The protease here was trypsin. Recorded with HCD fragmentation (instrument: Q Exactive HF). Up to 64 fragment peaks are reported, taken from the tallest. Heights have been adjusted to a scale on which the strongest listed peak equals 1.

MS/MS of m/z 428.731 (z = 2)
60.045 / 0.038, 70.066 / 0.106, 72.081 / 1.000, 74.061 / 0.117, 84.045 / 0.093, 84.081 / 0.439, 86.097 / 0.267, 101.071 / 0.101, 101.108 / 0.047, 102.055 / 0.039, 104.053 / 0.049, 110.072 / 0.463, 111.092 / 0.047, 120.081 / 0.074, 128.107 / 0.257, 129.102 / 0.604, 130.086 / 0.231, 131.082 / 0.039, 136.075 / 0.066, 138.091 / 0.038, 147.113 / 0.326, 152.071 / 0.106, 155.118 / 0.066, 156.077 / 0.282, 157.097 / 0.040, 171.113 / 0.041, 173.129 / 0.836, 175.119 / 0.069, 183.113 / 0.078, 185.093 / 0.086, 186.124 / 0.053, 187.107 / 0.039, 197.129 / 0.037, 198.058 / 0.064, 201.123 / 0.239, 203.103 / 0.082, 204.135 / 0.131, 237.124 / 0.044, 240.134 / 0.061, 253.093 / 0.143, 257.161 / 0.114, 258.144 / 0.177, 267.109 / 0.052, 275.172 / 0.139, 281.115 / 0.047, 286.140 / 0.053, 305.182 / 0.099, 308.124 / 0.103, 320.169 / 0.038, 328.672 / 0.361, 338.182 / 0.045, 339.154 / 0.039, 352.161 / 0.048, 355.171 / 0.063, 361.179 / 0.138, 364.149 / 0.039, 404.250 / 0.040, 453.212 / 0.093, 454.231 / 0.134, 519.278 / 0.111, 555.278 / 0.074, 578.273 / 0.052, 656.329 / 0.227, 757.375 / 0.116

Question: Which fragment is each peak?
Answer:
- y1, 147.113
- y2, 204.135
- y3, 305.182
- y4, 404.250
- y5, 519.278
- y6++, 328.672
- b2, 201.123
- b3, 338.182
- b4, 453.212
- y1-H2O, 129.102
- y1-NH3, 130.086
- y2-H2O, 186.124
- y2-NH3, 187.107
- b2-H2O, 183.113
- b3-H2O, 320.169
- a1, 60.045
- a2, 173.129
- int(VTG-H2O), 240.134
- int(HD), 253.093
- int(VTG), 258.144
- int(HDV), 352.161
- Imm-V, 72.081
- Imm-T, 74.061
- Imm-K-NH3, 84.081
- Imm-L/I, 86.097
- Imm-K, 101.108
- Imm-H, 110.072

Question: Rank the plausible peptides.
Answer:
#1 SLHDVTGK - 99%